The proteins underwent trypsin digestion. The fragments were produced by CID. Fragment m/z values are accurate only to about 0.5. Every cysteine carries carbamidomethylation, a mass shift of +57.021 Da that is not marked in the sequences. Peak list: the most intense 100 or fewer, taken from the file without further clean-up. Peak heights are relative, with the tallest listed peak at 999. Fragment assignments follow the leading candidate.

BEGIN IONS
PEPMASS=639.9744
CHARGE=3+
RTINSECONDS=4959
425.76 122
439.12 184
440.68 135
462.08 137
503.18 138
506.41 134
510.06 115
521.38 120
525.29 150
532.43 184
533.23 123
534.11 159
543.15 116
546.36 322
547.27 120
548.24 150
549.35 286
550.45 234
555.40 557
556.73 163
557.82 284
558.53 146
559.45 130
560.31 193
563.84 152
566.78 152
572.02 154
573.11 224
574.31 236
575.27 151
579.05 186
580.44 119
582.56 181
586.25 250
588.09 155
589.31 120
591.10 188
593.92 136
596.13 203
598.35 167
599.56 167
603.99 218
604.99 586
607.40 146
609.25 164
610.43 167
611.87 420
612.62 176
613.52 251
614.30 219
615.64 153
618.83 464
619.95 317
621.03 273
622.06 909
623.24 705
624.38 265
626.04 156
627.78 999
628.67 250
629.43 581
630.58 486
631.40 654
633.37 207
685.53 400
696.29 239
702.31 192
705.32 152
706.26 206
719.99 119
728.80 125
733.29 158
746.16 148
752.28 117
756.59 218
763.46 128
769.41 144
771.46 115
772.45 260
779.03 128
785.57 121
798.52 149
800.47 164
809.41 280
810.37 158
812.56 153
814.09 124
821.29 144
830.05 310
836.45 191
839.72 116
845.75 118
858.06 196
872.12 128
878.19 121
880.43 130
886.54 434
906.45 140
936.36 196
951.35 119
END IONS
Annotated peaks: y5+ (549.35), y6+ (696.29), y7+ (809.41), y8+ (880.43), b8+ (951.35), b10++ (555.40), b11++ (611.87), b12++ (685.53), b15++ (830.05), b16++ (886.54), y7+ isotope (810.37)
Sequence: DELHDVLESALM[Oxidation]SSDLK
Estimated probability: 99%
Mods: oxidation on M12
Molecular formula: C80H132N20O32S
Precursor mass error: -1.2 ppm
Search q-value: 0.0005
Measured neutral mass: 1916.901 Da
Order taken from the database: D1-E8, S13-D15